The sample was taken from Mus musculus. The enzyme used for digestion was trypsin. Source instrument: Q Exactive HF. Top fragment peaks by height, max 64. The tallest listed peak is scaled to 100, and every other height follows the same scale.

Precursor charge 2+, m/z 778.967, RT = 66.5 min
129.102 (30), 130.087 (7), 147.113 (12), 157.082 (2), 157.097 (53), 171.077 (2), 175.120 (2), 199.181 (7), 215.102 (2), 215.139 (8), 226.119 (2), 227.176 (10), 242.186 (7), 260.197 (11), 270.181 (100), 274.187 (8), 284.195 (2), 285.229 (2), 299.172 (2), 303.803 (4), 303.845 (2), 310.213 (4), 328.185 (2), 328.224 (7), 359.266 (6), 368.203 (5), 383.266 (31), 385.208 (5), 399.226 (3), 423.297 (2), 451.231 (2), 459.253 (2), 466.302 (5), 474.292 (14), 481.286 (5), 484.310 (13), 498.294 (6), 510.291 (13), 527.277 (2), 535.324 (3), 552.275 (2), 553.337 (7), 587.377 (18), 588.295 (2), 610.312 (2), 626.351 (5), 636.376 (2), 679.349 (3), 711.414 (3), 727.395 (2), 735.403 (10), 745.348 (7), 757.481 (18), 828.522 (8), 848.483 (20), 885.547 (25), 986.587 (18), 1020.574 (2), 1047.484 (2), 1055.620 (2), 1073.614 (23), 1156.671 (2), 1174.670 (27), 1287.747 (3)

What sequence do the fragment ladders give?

The uncharged mass of the precursor at m/z 778.967 (2+) is 1555.919 Da.

y ions: C-terminus first, starting mass water plus a proton (19.018):
y1 147.113: +128.095 = K
y2 260.197: +113.084 = L/I
y3 359.266: +99.069 = V
y4 474.292: +115.026 = D
y5 587.377: +113.085 = L/I
y7 757.481: +170.104 = a gap that could be A + V, or G + L/I
y8 828.522: +71.041 = A
y9 885.547: +57.025 = G
y10 986.587: +101.040 = T
y11 1073.614: +87.027 = S
y12 1174.670: +101.056 = T
y13 1287.747: +113.077 = L/I
Last y ion to MH+: 269.18 = a gap that could be L/I + R

b ladder, read from the N-terminal end, beginning with a proton (1.007):
b(n) 157.097: +156.090 = a gap that could be R, or G + V
b(n) 270.181: +113.084 = L/I
b(n) 383.266: +113.085 = L/I
b(n) 484.310: +101.044 = T

The steps fix (156.090 Da)LLTSTGA(170.104 Da)LDVLK, where a mass stands for residues that they leave open. Mass does not tell L from I, so L stands for either.

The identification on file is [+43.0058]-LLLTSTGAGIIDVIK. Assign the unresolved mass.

156.090 Da is [+43.0058]-L, whose residues add up to 156.090.
170.104 Da is GI, whose residues add up to 170.106.
Whole peptide: calculated 1555.919 Da, measured 1555.919.

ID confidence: probable
Fragment matches: 129.102 is a1+; 130.087 is y1-NH3+; 147.113 is y1+; 157.097 is b1+; 199.181 is int(LL-CO); 215.102 is int(DV); 215.139 is int(LT); 227.176 is int(LL); 242.186 is a2+; 260.197 is y2+; 270.181 is b2+; 284.195 is int(GII); 299.172 is int(GAGI); 310.213 is int(LLT-H2O); 328.185 is int(IDV); 328.224 is int(LLT); 359.266 is y3+; 383.266 is b3+; 399.226 is int(GIID); 466.302 is b4-H2O+; 474.292 is y4+; 484.310 is b4+; 553.337 is b5-H2O+; 587.377 is y5+; 757.481 is y7+; 828.522 is y8+; 885.547 is y9+; 986.587 is y10+; 1073.614 is y11+; 1174.670 is y12+; 1287.747 is y13+